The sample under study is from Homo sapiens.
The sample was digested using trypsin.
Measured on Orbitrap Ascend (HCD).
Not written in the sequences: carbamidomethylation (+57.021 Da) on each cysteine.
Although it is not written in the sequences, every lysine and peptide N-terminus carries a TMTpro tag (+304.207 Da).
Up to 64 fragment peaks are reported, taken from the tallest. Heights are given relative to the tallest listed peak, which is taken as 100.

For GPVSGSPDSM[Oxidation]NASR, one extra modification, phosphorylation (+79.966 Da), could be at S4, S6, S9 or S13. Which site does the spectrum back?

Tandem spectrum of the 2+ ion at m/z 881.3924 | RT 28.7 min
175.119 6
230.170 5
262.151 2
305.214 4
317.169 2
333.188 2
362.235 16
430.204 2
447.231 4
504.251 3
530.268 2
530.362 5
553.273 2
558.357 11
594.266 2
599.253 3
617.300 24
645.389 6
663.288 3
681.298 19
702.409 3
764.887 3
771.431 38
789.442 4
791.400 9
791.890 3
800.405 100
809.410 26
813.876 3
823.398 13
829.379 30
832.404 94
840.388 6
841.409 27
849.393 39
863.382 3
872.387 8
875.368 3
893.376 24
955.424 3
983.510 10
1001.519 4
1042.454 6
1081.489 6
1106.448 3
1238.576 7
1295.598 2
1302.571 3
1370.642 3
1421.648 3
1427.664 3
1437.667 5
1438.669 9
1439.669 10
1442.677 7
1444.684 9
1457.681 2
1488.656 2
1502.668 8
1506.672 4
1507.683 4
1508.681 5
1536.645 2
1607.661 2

The site that agrees with b4 at 645.389 and b5 at 702.409 is S6 and not S4. S6, not S9, is consistent with y6 at 681.298, y8 at 893.376 and b8 at 1081.489. The signal assigned to y6 at 681.298, y8 at 893.376 and b8 at 1081.489 is compatible with S6 and not with S13. The answer is S6, corresponding to GPVSGS[Phospho]PDSM[Oxidation]NASR.

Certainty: 99%
Explained peaks: 175.119 (y1); 262.151 (y2); 305.214 (whole tag); 333.188 (y3); 362.235 (b1); 430.204 (y4-NH3); 447.231 (y4); 530.268 (y5-CH4SO); 530.362 (a3); 558.357 (b3); 594.266 (y5); 617.300 (y6-CH4SO); 645.389 (b4); 663.288 (y6-H2O); 681.298 (y6); 702.409 (b5); 771.431 (b6-H3PO4); 829.379 (y8-CH4SO); 832.404 (p-H3PO4++); 849.393 (p-CH4SO++); 872.387 (p-H2O++); 875.368 (y8-H2O); 893.376 (y8); 983.510 (b8-H3PO4); 1081.489 (b8); 1106.448 (y11-H3PO4); 1302.571 (y13-H3PO4)